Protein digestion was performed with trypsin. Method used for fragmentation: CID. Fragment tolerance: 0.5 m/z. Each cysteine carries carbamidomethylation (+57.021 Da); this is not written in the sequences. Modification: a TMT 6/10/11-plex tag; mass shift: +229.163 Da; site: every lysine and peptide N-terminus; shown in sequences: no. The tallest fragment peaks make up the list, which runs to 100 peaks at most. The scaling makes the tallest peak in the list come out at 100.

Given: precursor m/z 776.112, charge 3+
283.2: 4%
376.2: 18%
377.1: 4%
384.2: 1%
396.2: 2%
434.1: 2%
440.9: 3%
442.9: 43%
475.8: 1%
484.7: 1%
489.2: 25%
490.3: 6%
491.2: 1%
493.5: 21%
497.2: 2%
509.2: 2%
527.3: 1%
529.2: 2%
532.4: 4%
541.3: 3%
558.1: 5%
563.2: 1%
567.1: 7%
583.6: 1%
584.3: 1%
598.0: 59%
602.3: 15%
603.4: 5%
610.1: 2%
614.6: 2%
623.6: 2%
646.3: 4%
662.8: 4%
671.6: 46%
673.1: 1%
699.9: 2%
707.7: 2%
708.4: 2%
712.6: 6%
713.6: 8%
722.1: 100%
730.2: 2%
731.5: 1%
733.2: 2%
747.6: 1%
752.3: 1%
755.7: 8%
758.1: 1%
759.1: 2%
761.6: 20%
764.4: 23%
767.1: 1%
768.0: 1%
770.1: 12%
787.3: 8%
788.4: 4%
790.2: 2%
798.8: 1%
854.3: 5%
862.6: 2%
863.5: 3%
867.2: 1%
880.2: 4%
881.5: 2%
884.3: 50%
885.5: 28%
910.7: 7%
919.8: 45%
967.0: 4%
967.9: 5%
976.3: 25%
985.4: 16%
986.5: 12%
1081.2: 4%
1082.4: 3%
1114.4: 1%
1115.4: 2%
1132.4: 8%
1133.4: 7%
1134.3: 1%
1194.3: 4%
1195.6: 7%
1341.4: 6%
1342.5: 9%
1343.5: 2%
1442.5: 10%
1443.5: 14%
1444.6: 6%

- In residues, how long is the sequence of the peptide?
  17 residues long.

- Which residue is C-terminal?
  Lysine, symbol K.

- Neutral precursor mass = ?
  2325.314 Da [(m/z − 1.00728) × 3].

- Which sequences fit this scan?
  IADFGFSNLFTPGQLLK
Conf.: almost certain
Other contenders: none close

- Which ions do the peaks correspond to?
  y(1)	376.2
y(1) isotope	377.1
y(6)++	442.9
y(2)	489.2
y(2) isotope	490.3
y(7)++	493.5
b(8)++	541.3
b(9)++	598.0
y(3)	602.3
y(3) isotope	603.4
b(10)++	671.6
b(11)-H2O++	712.6
b(11)++	722.1
y(4)	730.2
b(5)	733.2
b(12)-H2O++ or b(12)-NH3++	761.6
y(5)	787.3
y(5) isotope	788.4
b(6)	880.2
y(6)	884.3
y(6) isotope	885.5
b(15)++	919.8
b(16)++	976.3
y(7)	985.4
y(7) isotope	986.5
b(8)	1081.2
b(8) isotope	1082.4
y(8)	1132.4
y(8) isotope	1133.4
b(9)	1194.3
b(10)	1341.4
b(11)	1442.5

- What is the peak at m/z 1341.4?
  That's b(10) at m/z 1341.4, in other words the first 10 residues (IADFGFSNLF), charge 1+.

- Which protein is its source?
  Serine/threonine-protein kinase SIK3 (Sik3, Q6P4S6), residues 204 to 220.

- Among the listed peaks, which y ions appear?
  y1, y2, y3, y4, y5, y6, y7 and y8.

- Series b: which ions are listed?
  b5, b6, b8, b9, b10, b11, b15 and b16.